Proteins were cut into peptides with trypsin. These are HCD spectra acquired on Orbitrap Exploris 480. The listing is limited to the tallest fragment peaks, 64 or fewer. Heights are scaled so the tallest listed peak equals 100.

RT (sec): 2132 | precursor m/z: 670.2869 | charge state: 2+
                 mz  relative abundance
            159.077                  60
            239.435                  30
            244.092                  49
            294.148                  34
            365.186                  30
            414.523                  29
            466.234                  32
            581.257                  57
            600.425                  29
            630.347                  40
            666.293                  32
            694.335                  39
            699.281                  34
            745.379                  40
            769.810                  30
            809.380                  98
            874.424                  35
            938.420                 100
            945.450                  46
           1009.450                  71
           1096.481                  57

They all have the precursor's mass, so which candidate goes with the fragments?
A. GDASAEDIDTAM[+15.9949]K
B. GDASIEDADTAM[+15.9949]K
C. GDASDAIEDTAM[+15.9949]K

Best fit: A
Matched fragment ions of the b and y series: 10 for A, 7 for B and 7 for C.

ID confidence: 0.99
Labelled peaks:
159.077	AS internal
244.092	b3
294.148	y2
365.186	y3
466.234	y4
581.257	y5
630.347	y6-CH4SO
694.335	y6
809.380	y7
938.420	y8
945.450	y9-CH4SO
1009.450	y9
1096.481	y10